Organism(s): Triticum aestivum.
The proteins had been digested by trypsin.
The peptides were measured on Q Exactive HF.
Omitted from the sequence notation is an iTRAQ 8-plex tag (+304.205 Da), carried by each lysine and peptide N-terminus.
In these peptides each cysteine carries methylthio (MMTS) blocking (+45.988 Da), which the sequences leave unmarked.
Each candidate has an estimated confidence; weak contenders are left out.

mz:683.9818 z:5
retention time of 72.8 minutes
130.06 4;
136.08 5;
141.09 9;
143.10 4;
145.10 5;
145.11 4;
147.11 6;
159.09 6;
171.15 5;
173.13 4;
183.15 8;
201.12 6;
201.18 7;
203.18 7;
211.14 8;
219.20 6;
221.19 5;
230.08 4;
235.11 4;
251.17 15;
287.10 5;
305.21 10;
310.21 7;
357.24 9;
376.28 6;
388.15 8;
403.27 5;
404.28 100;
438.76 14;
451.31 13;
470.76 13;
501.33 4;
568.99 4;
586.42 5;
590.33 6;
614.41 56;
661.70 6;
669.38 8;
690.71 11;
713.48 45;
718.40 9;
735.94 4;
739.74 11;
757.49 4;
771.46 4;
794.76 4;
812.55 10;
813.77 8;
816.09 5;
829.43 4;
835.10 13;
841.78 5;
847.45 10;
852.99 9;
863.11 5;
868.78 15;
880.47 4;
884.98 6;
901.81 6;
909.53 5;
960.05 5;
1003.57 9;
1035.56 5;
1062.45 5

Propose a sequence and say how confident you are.
#1 VPIVVTGNDFSTLYAPLIRDGRM(ox)EK	firm

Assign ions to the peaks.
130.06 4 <?>;
136.08 5 <immonium Y>;
141.09 9 <?>;
143.10 4 <?>;
145.10 5 <?>;
145.11 4 <?>;
147.11 6 <?>;
159.09 6 <?>;
171.15 5 <?>;
173.13 4 <VT-CO internal>;
183.15 8 <PI-CO internal>;
201.12 6 <VT internal>;
201.18 7 <?>;
203.18 7 <?>;
211.14 8 <PI internal>;
219.20 6 <?>;
221.19 5 <?>;
230.08 4 <ND internal>;
235.11 4 <FS internal>;
251.17 15 <?>;
287.10 5 <GND internal>;
305.21 10 <?>;
310.21 7 <PIV internal>;
357.24 9 <?>;
376.28 6 <a1>;
388.15 8 <TGND internal>;
403.27 5 <?>;
404.28 100 <b1>;
438.76 14 <y5-CH4SO++>;
451.31 13 <y1>;
470.76 13 <y5++>;
501.33 4 <b2>;
568.99 4 <?>;
586.42 5 <a3>;
590.33 6 <y12+++>;
614.41 56 <b3>;
661.70 6 <y14+++>;
669.38 8 <?>;
690.71 11 <y15+++>;
713.48 45 <b4>;
718.40 9 <?>;
735.94 4 <?>;
739.74 11 <y16+++>;
757.49 4 <?>;
771.46 4 <?>;
794.76 4 <?>;
812.55 10 <b5>;
813.77 8 <?>;
816.09 5 <y18+++>;
829.43 4 <?>;
835.10 13 <y19+++>;
841.78 5 <?>;
847.45 10 <?>;
852.99 9 <y12-CH4SO++>;
863.11 5 <?>;
868.78 15 <y20+++>;
880.47 4 <?>;
884.98 6 <y12++>;
901.81 6 <y21+++>;
909.53 5 <?>;
960.05 5 <?>;
1003.57 9 <y15-CH4SO++>;
1035.56 5 <y15++>;
1062.45 5 <?>